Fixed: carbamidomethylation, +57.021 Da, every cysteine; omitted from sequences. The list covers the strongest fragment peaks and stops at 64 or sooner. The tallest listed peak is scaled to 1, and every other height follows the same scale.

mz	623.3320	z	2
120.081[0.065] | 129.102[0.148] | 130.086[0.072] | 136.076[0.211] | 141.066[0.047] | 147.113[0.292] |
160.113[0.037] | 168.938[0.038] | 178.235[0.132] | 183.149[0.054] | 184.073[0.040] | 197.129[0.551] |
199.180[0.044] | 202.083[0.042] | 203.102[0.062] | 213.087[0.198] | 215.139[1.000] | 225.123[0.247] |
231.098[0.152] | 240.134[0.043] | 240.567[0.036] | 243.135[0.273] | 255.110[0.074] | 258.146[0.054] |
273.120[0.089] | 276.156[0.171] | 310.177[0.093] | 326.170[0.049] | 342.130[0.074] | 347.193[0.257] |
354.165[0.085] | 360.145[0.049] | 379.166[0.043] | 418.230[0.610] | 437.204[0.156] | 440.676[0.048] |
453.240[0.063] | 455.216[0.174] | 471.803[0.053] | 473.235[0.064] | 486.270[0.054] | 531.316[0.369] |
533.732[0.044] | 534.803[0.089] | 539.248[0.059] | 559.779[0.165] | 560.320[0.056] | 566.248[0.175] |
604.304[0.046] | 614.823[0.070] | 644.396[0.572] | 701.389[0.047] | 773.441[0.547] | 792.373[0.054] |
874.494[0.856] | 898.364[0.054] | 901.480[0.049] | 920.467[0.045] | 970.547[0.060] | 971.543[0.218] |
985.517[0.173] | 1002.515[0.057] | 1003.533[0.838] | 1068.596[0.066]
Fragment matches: [(147.113, "y1 +K"), (276.156, "y2 +E"), (347.193, "y3 +A"), (418.230, "y4 +A"), (531.316, "y5 +L"), (644.396, "y6 +L"), (773.441, "y7 +E"), (874.494, "y8 +T"), (1003.533, "y9 +E"), (243.135, "b2 +EL"), (129.102, "y1-H2O"), (130.086, "y1-NH3"), (258.146, "y2-H2O"), (985.517, "y9-H2O"), (225.123, "b2-H2O"), (354.165, "b3-H2O"), (455.216, "b4-H2O"), (215.139, "a2"), (614.823, "prec-NH3^2"), (203.102, "ET-CO internal"), (213.087, "ET-H2O internal"), (231.098, "ET internal")]
Assignment: ELETELLAAEK - confident, 99%
Error: -0.4 ppm
Measured neutral mass: 1244.649 Da

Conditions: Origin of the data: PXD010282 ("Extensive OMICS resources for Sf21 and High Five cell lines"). The study's record names Spodoptera frugiperda and Trichoplusia ni. Sample details: strain: High Five; material: cells; extract: tryptic peptides, high pH reversed-phase prefractionated; method: MaxQuant Andromeda peak list, HCD FTMS. The protease used was trypsin. Fragment m/z values are singly charged equivalents where a charge could be assigned, and as recorded otherwise.